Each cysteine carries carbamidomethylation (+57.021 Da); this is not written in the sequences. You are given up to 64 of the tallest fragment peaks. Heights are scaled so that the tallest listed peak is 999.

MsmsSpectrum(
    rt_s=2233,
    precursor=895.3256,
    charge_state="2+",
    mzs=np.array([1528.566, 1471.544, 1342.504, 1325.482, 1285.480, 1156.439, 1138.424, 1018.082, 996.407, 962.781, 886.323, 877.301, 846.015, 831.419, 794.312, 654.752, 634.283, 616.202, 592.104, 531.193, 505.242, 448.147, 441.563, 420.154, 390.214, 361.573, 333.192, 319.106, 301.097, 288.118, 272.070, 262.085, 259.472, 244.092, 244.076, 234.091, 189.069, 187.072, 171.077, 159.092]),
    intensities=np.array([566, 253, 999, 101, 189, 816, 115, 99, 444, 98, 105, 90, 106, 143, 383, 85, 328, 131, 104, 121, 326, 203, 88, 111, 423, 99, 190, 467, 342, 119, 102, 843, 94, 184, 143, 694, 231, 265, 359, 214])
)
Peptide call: CTGEGECTTCEDGWK - almost certain, 99%
PTMs: only the fixed ones | Molecular formula: C69H104N20O30S3 | Precursor error: -1.3 ppm | Intensity explained: 83% | Backbone bonds with an ion: 11 of 14
Ion assignments: 1342.504 y11; 262.085 b2; 1156.439 y9; 234.091 a2; 1528.566 y13; 319.106 b3; 996.407 y8; 390.214 y3; 794.312 y6; 301.097 b3-H2O; 634.283 y5; 505.242 y4; 187.072 int(GE); 1471.544 y12; 159.092 imm(W); 448.147 b4; 333.192 y2; 1285.480 y10; 244.092 int(GEG); 244.076 b2-H2O; 616.202 b6-H2O; 288.118 int(TGE); 1138.424 y9-H2O; 420.154 a4; 886.323 prec-H2O^2; 1325.482 y11-NH3

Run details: Organism(s): Entamoeba histolytica HM-1:IMSS. Recorded for this sample: strain: HM-1:IMSS; material: trophozoites; genotype: empty vector (pEhEx-HA mock); treatment: DSP crosslinking; medium: BIS medium; extract: anti-HA co-immunoprecipitation eluate. The protein sample was treated with trypsin for digestion. The spectra were recorded on Orbitrap Fusion Lumos.